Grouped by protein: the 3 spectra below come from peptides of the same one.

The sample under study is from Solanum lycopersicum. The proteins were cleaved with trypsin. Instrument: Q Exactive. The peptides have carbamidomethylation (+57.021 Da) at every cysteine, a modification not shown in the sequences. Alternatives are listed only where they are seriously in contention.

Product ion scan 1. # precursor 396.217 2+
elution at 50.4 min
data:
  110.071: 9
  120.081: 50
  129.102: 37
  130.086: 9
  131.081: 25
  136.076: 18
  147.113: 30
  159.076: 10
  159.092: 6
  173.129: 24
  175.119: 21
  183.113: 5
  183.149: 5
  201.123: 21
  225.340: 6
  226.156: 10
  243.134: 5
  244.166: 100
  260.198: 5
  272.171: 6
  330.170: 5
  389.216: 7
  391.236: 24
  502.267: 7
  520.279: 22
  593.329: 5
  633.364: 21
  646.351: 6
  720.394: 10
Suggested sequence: ASLEFPK (99%)
Fragment annotation:
120.08: imm. F
129.10: y1-H2O
130.09: y1-NH3
131.08: a2
147.11: y1
159.08: b2
173.13: internal SL-CO
183.11: internal SL-H2O
201.12: internal SL
226.16: y2-H2O
243.13: internal LE
244.17: y2
391.24: y3
502.27: y4-H2O
520.28: y4
633.36: y5
720.39: y6

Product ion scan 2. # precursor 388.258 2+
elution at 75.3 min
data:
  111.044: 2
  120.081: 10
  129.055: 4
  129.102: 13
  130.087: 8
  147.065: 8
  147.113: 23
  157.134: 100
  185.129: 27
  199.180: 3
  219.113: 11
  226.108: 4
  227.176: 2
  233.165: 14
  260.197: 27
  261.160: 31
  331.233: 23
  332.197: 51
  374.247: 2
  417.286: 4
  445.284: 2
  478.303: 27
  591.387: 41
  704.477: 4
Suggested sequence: ALLFAIK (99%)
Fragment annotation:
120.08: imm. F
129.10: y1-H2O
130.09: y1-NH3
147.11: y1
157.13: a2
185.13: b2
199.18: internal LL-CO
219.11: internal FA
227.18: internal LL
233.17: internal LF-CO
260.20: y2
261.16: internal LF
331.23: y3
332.20: internal LFA
374.25: internal LLF
417.29: a4
445.28: b4
478.30: y4
591.39: y5
704.48: y6

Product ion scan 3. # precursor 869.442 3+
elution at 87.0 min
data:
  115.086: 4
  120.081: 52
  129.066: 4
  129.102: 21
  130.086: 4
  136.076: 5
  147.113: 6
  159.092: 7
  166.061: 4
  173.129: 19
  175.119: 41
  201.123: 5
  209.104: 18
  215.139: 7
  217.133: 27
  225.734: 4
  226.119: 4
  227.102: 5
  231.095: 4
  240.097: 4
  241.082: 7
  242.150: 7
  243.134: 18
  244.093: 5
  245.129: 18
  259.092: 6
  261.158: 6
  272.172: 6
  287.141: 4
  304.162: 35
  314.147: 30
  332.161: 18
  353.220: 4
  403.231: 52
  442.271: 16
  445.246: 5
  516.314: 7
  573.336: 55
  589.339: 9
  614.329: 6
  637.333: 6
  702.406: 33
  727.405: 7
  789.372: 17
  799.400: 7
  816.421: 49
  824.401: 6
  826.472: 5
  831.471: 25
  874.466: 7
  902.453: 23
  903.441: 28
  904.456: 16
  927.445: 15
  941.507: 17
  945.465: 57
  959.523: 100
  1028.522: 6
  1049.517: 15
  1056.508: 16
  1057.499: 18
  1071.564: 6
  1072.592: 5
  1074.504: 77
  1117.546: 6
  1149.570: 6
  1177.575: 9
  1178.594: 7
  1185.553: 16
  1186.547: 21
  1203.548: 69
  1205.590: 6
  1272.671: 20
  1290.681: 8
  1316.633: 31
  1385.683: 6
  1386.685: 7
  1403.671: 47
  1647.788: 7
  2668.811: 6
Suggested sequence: KLAEFLEQPFSLEEENEGIVER (90%)
Fragment annotation:
120.08: imm. F
173.13: internal SL-CO
175.12: y1
201.12: internal SL
215.14: internal LE-CO
217.13: internal PF-CO
226.12: internal QP
241.08: internal EE-H2O
243.13: internal LE
244.09: internal EN
245.13: internal PF
259.09: internal EE
261.16: internal FL
304.16: y2
332.16: internal PFS
403.23: y3
442.27: b4
445.25: internal PFSL
516.31: y4
573.34: y5
589.34: b5
637.33: b11-NH3 2+
799.40: y7-NH3
816.42: y7
824.40: y14 2+
831.47: b7
927.45: y8-H2O
941.51: b8-H2O
945.47: y8
959.52: b8
1056.51: y9-H2O
1074.50: y9
1203.55: y10
1272.67: b11-H2O
1290.68: b11
1316.63: y11
1403.67: y12
1647.79: y14

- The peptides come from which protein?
  Sulfotransferase (LOC101261603, A0A3Q7FSP7).

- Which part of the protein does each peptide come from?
  ALLFAIK (81-87), ASLEFPK (204-210), KLAEFLEQPFSLEEENEGIVER (230-251).

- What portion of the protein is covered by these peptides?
  Sequence coverage: 36/316 residues, 11%.